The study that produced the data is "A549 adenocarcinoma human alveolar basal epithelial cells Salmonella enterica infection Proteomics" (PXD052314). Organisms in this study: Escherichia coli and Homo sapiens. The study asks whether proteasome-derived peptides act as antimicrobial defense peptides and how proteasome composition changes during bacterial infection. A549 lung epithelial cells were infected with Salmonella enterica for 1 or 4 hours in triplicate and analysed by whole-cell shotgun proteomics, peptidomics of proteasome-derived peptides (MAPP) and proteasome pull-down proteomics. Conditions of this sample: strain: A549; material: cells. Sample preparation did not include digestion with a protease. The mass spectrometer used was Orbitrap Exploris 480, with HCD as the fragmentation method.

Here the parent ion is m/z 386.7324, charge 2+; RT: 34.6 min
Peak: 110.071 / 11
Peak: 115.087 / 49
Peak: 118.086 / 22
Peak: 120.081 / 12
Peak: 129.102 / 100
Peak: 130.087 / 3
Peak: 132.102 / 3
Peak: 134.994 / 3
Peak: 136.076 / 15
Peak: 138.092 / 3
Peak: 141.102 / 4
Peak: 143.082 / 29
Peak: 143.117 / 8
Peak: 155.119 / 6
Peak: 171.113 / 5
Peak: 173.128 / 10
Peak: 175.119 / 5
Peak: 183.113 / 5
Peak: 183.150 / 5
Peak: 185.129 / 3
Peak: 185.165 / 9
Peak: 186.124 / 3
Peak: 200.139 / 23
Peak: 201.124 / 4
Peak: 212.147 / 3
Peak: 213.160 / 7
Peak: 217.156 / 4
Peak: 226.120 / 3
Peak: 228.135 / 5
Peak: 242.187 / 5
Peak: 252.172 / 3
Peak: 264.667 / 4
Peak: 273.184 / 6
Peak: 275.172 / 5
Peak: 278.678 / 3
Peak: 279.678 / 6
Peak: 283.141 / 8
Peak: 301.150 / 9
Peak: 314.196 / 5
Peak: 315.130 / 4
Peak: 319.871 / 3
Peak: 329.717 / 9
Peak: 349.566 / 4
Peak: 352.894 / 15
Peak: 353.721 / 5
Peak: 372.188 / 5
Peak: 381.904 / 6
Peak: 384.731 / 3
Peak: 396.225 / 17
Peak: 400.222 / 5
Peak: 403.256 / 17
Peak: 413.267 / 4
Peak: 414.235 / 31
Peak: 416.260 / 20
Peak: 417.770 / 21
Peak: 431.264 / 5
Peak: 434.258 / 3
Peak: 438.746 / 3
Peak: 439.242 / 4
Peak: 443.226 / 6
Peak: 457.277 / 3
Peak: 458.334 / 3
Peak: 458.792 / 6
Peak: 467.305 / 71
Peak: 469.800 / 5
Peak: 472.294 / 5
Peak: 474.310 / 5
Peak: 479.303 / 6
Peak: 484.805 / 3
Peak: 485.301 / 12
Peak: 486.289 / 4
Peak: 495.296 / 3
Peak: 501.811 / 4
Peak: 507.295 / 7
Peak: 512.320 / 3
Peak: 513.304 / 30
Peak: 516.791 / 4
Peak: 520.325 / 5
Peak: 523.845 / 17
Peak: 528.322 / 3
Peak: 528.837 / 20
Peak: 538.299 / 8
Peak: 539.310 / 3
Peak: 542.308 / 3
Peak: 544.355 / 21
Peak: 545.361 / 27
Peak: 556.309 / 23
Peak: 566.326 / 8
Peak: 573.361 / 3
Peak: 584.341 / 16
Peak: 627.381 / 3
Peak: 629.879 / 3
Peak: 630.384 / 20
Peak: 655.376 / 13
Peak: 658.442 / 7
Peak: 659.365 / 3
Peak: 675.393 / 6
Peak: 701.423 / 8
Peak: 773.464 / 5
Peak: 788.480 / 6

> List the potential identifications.
AAGDKLVV - firm

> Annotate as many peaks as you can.
y1 = 118.086; y2 = 217.156; y4 = 458.334; y5 = 573.361; y6 = 630.384; y7 = 701.423; b2 = 143.082; b4 = 315.130; b5 = 443.226; b6 = 556.309; b7 = 655.376; b6-H2O = 538.299; a2 = 115.087; a7 = 627.381

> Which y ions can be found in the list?
y1, y2, y4, y5, y6 and y7.

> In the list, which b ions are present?
b2, b4, b5, b6 and b7.

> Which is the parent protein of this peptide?
Thioredoxin (TXN, P10599, Homo sapiens), residues 17 to 24.

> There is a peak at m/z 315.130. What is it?
m/z 315.130 = b4; the first 4 residues (AAGD), charge 1+.